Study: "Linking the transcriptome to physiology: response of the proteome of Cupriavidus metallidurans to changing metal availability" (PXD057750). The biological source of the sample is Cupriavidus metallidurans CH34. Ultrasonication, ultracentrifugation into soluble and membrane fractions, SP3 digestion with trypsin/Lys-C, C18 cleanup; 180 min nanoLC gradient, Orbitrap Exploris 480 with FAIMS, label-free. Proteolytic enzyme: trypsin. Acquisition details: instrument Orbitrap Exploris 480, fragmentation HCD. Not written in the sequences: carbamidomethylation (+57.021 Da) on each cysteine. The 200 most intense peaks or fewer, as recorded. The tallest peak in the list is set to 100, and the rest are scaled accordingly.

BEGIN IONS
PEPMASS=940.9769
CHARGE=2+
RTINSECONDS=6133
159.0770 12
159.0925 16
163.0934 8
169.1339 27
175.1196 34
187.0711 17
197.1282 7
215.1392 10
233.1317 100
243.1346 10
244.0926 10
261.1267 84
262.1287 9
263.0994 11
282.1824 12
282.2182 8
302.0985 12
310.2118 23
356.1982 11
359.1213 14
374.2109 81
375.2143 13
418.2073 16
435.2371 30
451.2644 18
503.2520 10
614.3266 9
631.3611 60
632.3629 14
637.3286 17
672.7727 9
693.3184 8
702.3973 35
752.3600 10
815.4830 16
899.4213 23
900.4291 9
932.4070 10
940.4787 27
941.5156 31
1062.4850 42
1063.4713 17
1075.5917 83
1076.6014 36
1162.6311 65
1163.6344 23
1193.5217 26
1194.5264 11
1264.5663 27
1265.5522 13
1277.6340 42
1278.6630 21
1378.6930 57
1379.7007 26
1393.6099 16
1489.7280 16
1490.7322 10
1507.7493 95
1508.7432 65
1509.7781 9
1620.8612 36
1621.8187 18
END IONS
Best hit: M[Oxidation]LIETDSPYLAPVPYR
Estimated probability: 99%
Mods: oxidation on M1; Molecular formula: C86H133N19O26S; Explained intensity: 70%; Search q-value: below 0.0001; Source protein: Metallodependent hydrolase, TatD family (Rmet_1825, Q1LMC2); Protein positions: 202-217; Protein's organism: Cupriavidus metallidurans; Order not shown by the fragments: M1-L2, P8-Y9, P12-V13, P14-Y15
Fragment ions:
- 175.12: y1
- 197.13: b2-CH4SO
- 215.14: int(IE-CO)
- 233.13: a2
- 243.13: int(IE)
- 261.13: b2
- 262.13: b2+i
- 282.18: int(LAP)
- 310.21: b3-CH4SO
- 356.20: b3-H2O
- 374.21: b3
- 375.21: b3+i
- 418.21: y3-NH3
- 435.24: y3
- 503.25: b4
- 614.33: y5-NH3
- 631.36: y5
- 632.36: y5+i
- 702.40: y6
- 815.48: y7
- 1075.59: y9
- 1076.60: y9+i
- 1162.63: y10
- 1163.63: y10+i
- 1277.63: y11
- 1378.69: y12
- 1379.70: y12+i
- 1489.73: y13-H2O
- 1490.73: y13-H2O+i
- 1507.75: y13
- 1508.74: y13+i
- 1620.86: y14